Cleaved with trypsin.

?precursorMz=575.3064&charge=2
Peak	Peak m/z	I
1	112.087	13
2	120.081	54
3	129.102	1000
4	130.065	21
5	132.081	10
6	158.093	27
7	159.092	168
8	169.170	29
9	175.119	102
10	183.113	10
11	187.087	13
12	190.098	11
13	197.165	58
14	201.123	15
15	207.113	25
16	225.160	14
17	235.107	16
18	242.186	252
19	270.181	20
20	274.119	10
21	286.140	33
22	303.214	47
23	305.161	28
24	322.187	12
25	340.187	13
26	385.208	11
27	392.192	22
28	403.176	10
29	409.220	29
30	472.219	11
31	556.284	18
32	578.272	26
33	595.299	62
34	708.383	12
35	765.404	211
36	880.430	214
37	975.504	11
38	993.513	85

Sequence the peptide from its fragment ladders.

The uncharged mass of the precursor at m/z 575.3064 (2+) is 1148.598 Da.

y series, C-terminal residue first, counted from water plus a proton (19.018):
y1 175.119: +156.101 = R
y2 322.187: +147.068 = F
y3 409.220: +87.033 = S
y4 595.299: +186.079 = W
y5 708.383: +113.084 = L/I
y6 765.404: +57.021 = G
y7 880.430: +115.026 = D
y8 993.513: +113.083 = L/I
Beyond the last y ion, up to the whole peptide (MH+): 156.09 = V with the terminal +57.02

b fragments, read from the N-terminus, starting with one proton (1.007):
b2 270.181: +269.174 = a gap, perhaps L/I + R
b3 385.208: +115.027 = D

The peptide that matches is (cam)-VLDGLWSFR, with a calculated mass of 1148.598 Da. Caveat: nothing in these steps tells L from I.

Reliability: 90%
Fragment ions:
- 175.119: y1
- 322.187: y2
- 409.220: y3
- 595.299: y4
- 708.383: y5
- 765.404: y6
- 880.430: y7
- 993.513: y8
- 270.181: b2
- 385.208: b3
- 158.093: y1-NH3
- 305.161: y2-NH3
- 392.192: y3-NH3
- 578.272: y4-NH3
- 129.102: a1
- 242.186: a2
- 207.113: int(SF-CO)
- 235.107: int(SF)
- 274.119: int(WS)
- 286.140: int(LDG)
- 472.219: int(DGLW)
- 112.087: imm. R-NH3
- 120.081: imm. F
- 159.092: imm. W